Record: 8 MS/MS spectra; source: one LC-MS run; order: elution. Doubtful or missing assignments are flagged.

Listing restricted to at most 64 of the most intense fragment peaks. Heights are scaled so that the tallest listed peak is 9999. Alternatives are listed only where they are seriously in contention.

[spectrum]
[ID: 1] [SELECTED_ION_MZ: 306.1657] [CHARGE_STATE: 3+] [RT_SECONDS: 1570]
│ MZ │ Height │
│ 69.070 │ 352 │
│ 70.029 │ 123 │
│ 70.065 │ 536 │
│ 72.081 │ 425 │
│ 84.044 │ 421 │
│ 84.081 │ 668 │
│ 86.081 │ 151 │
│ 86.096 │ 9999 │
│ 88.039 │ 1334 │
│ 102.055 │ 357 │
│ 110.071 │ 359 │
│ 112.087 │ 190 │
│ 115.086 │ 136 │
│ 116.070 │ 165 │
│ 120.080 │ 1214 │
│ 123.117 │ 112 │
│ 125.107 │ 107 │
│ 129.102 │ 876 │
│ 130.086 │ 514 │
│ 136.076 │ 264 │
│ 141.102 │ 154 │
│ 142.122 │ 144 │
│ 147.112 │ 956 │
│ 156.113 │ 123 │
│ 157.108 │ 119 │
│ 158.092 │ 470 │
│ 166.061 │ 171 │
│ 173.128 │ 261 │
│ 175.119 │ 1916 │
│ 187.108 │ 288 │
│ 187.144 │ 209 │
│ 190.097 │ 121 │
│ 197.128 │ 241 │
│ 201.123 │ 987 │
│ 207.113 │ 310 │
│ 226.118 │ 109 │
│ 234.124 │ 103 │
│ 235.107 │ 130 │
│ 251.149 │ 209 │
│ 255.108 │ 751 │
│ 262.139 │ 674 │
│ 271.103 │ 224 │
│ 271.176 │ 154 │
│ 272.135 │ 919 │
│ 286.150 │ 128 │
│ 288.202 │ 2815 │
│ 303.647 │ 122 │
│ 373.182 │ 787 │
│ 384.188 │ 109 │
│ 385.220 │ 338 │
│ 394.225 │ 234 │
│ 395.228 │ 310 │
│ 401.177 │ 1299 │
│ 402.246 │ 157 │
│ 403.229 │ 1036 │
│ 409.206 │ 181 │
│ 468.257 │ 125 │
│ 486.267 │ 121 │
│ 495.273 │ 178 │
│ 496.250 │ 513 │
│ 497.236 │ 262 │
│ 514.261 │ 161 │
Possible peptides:
1) DRELDLR - 75%
Matched peaks: 86.096 -> immonium L/I, 288.202 -> y2, 175.119 -> y1, 88.039 -> a1, 401.177 -> b3, 403.229 -> y3, 272.135 -> b2, 373.182 -> a3, 255.108 -> b2-NH3, 496.250 -> b4-H2O, 158.092 -> y1-NH3, 84.044 -> immonium E-H2O, 102.055 -> immonium E, 385.220 -> y3-H2O, 497.236 -> b4-NH3, 112.087 -> immonium R-NH3, 514.261 -> b4, 271.176 -> y2-NH3, 286.150 -> int RE, 486.267 -> a4, 157.108 -> y1-H2O

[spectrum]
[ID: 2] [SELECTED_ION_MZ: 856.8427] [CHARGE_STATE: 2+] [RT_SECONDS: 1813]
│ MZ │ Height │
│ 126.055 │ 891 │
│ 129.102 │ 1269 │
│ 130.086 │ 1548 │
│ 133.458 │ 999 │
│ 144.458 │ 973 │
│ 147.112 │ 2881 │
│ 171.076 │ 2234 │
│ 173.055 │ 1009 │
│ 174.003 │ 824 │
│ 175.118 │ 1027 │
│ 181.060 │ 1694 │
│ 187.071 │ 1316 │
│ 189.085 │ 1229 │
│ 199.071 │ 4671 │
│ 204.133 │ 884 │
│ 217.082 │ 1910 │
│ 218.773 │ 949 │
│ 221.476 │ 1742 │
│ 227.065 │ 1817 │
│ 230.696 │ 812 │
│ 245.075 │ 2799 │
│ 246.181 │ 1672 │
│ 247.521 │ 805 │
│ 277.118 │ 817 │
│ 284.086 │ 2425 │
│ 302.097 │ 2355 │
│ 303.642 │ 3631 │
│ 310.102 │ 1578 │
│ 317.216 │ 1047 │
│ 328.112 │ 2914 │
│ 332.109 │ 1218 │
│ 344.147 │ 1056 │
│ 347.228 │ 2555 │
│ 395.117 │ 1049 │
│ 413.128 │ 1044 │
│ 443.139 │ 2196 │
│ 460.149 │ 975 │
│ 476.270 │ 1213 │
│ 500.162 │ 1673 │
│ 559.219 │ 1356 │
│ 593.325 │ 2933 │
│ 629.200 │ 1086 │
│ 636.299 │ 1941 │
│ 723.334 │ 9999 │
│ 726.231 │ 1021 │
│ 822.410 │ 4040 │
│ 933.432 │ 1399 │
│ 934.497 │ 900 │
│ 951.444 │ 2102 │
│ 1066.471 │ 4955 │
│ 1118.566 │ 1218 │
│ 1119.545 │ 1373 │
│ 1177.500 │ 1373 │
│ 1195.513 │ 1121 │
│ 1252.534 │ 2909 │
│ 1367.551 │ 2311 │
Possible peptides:
1) ESEDGEDEVSC[Carbamidomethyl]ETVK - 99%
Precursor mass error: -1.3 ppm; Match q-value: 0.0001
Matched peaks: 723.334 -> y6, 1066.471 -> y9, 199.071 -> b2-H2O, 328.112 -> b3-H2O, 1252.534 -> y11, 147.112 -> y1, 245.075 -> int ED, 347.228 -> y3, 284.086 -> int EDG-H2O, 302.097 -> int EDG, 1367.551 -> y12, 443.139 -> b4-H2O, 951.444 -> y8, 636.299 -> y5, 217.082 -> b2, 227.065 -> int ED-H2O, 500.162 -> b5-H2O, 246.181 -> y2, 130.086 -> y1-NH3, 933.432 -> y8-H2O, 1177.500 -> y10-H2O, 187.071 -> int GE, 129.102 -> y1-H2O, 189.085 -> a2, 332.109 -> int SED, 476.270 -> y4, 1195.513 -> y10, 629.200 -> b6-H2O, 344.147 -> int DEV, 173.055 -> int DG

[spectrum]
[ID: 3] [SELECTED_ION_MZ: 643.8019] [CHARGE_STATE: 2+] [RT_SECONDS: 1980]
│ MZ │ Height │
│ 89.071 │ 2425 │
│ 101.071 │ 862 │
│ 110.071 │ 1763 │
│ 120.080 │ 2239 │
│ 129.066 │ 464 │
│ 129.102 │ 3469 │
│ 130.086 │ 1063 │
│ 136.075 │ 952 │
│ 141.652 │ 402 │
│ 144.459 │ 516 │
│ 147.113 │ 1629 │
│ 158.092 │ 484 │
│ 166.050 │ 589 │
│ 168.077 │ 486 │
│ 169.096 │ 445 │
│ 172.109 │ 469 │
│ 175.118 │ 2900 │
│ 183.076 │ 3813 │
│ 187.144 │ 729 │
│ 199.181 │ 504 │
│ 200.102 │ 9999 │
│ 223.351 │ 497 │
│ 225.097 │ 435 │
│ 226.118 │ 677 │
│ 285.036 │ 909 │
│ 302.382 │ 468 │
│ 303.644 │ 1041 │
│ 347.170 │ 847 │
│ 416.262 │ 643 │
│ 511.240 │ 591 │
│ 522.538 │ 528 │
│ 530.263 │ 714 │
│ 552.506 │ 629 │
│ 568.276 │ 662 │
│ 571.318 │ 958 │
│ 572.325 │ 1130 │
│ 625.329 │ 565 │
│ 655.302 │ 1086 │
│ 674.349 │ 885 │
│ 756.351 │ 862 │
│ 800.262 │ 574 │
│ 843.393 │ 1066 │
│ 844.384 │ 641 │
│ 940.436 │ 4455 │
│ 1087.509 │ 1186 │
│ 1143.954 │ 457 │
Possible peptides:
1) AQFPSTSGGSGYK - 99%
Precursor mass error: -3.6 ppm; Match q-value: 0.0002
Matched peaks: 200.102 -> b2, 940.436 -> y10, 183.076 -> b2-NH3, 129.102 -> y1-H2O, 120.080 -> immonium F, 147.113 -> y1, 1087.509 -> y11, 655.302 -> y7, 843.393 -> y9, 130.086 -> y1-NH3, 136.075 -> immonium Y, 101.071 -> immonium Q, 756.351 -> y8, 347.170 -> b3, 568.276 -> y6, 172.109 -> a2

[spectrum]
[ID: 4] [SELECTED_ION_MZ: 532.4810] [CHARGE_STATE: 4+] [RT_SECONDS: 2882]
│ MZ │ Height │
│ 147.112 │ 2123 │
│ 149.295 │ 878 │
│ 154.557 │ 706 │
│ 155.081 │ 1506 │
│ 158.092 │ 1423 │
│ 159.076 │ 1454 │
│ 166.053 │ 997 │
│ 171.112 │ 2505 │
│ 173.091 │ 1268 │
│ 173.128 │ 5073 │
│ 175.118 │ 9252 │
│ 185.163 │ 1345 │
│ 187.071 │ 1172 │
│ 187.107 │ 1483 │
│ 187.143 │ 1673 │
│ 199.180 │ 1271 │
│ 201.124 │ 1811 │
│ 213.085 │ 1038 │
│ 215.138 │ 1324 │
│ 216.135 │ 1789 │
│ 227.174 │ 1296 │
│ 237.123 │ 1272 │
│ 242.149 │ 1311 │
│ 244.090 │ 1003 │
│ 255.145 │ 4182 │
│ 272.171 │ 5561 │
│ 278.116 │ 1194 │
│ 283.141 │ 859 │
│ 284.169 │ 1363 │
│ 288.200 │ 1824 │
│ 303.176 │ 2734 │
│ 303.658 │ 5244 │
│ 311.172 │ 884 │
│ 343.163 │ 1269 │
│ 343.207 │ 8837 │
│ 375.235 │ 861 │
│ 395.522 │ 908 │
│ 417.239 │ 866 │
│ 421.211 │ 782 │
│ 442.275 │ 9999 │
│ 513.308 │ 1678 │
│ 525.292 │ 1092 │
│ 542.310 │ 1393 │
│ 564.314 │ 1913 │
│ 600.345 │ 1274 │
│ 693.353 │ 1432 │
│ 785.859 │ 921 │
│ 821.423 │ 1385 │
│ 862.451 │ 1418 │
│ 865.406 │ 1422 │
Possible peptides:
1) SKGESDDFHM[Oxidation]DFDSAVAPR - 90%
Precursor mass error: -2.9 ppm; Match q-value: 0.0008
Matched peaks: 442.275 -> y4, 175.118 -> y1, 343.207 -> y3, 272.171 -> y2, 255.145 -> b3-H2O, 171.112 -> int AV, 216.135 -> b2, 513.308 -> y5, 159.076 -> int SA, 158.092 -> y1-NH3, 862.451 -> y8, 242.149 -> int AVA, 600.345 -> y6, 187.071 -> int GE

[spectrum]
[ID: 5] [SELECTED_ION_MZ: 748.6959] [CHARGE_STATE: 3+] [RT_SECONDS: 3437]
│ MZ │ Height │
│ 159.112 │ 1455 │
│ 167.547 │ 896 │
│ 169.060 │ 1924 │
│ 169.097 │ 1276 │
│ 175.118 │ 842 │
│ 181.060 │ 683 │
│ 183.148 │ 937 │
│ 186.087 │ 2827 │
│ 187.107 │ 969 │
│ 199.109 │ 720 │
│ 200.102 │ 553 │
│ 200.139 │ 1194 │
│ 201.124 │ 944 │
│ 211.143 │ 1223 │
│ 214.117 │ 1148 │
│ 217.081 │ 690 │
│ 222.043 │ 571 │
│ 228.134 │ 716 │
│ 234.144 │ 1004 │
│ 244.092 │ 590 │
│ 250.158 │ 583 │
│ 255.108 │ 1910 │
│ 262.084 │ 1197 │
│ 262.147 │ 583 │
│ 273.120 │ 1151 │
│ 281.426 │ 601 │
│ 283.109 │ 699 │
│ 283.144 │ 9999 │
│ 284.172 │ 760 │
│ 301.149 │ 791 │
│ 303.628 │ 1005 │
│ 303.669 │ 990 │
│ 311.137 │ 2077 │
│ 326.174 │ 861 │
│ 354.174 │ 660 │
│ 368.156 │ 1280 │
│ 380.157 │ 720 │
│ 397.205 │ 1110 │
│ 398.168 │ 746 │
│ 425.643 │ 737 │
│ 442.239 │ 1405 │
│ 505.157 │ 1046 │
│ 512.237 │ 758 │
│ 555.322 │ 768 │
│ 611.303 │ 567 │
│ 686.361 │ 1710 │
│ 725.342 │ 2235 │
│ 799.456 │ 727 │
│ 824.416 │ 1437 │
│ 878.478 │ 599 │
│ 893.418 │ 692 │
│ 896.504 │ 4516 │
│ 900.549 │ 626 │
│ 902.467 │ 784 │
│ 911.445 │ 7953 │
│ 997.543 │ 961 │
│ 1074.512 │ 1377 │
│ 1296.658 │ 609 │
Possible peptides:
1) GQSVNM[Oxidation]TDVNGQTPLMLSAHK - 99%
Precursor mass error: -0.7 ppm; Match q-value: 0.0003
Matched peaks: 896.504 -> y8, 186.087 -> b2, 169.060 -> b2-NH3, 255.108 -> b3-H2O, 686.361 -> y6, 442.239 -> y4, 273.120 -> b3, 997.543 -> y9, 301.149 -> int SVN, 555.322 -> y5, 284.172 -> y2, 799.456 -> y7, 354.174 -> b4-H2O, 1296.658 -> y12, 878.478 -> y8-H2O

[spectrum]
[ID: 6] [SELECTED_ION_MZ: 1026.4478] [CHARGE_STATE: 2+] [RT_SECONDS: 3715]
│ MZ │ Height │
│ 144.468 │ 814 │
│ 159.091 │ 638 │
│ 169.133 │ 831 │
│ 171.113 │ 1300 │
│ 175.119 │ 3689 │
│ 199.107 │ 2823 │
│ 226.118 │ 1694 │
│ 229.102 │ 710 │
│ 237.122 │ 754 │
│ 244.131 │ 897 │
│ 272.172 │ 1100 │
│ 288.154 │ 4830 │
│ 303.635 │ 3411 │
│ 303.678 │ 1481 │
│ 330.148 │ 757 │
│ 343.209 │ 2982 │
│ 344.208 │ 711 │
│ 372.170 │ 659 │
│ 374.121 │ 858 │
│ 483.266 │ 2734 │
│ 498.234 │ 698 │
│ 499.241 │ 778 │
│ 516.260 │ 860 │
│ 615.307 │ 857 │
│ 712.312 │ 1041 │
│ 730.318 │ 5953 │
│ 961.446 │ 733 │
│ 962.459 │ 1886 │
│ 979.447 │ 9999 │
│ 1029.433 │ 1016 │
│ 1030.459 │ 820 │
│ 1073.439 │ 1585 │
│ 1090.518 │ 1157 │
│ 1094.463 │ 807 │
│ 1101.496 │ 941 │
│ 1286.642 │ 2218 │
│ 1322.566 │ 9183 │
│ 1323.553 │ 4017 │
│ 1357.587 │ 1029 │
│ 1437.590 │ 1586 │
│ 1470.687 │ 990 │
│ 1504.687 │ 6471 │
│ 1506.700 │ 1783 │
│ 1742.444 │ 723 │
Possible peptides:
1) KDEELDPMDPSSYSDAPR - 90%
Precursor mass error: +1.0 ppm; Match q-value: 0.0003
Matched peaks: 979.447 -> y9, 1322.566 -> y12, 730.318 -> b6, 175.119 -> y1, 343.209 -> y3, 226.118 -> b2-H2O, 1437.590 -> y13, 1073.439 -> b9, 272.172 -> y2, 712.312 -> b6-H2O, 244.131 -> b2, 374.121 -> int DEE, 615.307 -> b5, 1094.463 -> y10, 961.446 -> y9-H2O, 229.102 -> int PM

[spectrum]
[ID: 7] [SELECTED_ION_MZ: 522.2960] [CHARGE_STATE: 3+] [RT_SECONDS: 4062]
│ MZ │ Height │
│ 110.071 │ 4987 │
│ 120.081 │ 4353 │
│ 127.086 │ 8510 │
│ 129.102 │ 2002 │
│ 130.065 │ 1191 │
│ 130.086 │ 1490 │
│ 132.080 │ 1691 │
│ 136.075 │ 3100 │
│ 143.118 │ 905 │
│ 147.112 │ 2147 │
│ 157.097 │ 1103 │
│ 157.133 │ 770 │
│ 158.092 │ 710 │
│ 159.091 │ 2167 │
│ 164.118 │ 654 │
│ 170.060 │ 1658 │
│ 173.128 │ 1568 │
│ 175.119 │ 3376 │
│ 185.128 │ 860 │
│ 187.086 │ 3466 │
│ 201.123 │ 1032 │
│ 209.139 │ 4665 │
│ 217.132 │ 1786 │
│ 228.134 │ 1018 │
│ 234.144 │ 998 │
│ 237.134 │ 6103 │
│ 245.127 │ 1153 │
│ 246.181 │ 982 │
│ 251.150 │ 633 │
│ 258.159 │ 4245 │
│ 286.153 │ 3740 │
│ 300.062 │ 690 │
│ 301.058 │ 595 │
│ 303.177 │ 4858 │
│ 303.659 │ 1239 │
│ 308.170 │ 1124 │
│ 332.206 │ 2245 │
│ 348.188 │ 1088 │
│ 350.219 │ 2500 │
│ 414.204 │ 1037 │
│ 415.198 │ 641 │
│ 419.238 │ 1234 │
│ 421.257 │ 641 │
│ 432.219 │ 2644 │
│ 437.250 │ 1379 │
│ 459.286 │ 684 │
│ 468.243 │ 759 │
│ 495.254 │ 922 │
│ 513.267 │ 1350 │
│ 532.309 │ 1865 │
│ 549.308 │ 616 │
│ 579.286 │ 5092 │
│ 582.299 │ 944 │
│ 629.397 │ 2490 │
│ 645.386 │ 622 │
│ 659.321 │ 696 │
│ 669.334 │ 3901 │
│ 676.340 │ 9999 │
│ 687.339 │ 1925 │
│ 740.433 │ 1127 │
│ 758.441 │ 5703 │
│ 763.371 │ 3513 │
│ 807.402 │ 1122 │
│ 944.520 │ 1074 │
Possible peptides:
1) AVHLQEELIAINSK - 90%
Precursor mass error: +2.6 ppm; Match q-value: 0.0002
Matched peaks: 110.071 -> immonium H, 147.112 -> y1, 129.102 -> y1-H2O, 532.309 -> y5, 130.086 -> y1-NH3, 308.170 -> b3, 807.402 -> b7, 348.188 -> y3, 234.144 -> y2, 143.118 -> a2, 421.257 -> b4, 645.386 -> y6, 549.308 -> b5
Probable second peptide in the scan: HVISYSLSPFEQR, charge 3, m/z 521.60; its peaks: 175.119 -> y1, 237.134 -> b2, 303.177 -> y2, 350.219 -> b3, 432.219 -> y3, 437.250 -> b4, 579.286 -> y4, 676.340 -> y5, 687.339 -> b6, 763.371 -> y6

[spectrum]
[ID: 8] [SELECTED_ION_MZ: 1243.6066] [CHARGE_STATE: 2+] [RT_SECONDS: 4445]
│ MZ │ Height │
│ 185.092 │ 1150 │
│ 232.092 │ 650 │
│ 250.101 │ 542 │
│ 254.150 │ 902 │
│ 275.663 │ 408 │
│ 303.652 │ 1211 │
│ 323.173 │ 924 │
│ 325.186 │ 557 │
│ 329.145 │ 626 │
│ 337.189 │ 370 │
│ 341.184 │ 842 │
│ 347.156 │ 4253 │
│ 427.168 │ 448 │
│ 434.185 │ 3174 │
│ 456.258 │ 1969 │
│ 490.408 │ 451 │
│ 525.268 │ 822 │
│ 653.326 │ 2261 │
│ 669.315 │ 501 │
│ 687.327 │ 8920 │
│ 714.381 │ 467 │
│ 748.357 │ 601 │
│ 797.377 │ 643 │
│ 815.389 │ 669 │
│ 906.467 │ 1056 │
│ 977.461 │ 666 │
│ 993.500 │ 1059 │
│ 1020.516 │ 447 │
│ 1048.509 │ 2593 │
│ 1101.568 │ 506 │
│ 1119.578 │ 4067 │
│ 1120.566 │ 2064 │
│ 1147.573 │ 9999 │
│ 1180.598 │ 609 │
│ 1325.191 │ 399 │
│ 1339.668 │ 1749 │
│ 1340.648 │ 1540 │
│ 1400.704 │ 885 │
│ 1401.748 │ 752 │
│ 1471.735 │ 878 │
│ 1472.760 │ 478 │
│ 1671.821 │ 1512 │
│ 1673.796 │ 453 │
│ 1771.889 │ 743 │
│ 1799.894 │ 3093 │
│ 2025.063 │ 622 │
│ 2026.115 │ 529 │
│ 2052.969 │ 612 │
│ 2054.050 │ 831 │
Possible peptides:
1) RIADYEAASAVPGVAAEQPGVSPSGS - 90%
Precursor mass error: -4.0 ppm; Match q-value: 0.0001
Matched peaks: 1147.573 -> b11, 687.327 -> y8, 347.156 -> y4, 1119.578 -> a11, 434.185 -> y5, 1799.894 -> b18, 1048.509 -> b10, 456.258 -> b4, 1339.668 -> y15, 1671.821 -> b17, 185.092 -> int SP, 254.150 -> int VPG, 1400.704 -> b14, 1471.735 -> b15, 1771.889 -> a18, 815.389 -> y9, 977.461 -> b9, 232.092 -> y3-H2O, 797.377 -> y9-H2O, 329.145 -> y4-H2O, 748.357 -> b6, 325.186 -> int AVPG, 250.101 -> y3, 669.315 -> y8-H2O

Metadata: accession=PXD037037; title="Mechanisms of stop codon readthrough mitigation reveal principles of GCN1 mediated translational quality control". The study covers Caenorhabditis elegans and Homo sapiens. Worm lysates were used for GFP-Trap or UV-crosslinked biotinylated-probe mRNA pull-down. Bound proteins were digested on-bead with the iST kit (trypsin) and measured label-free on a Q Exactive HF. For digestion, trypsin was used. Instrument = Q Exactive HF; fragmentation = HCD.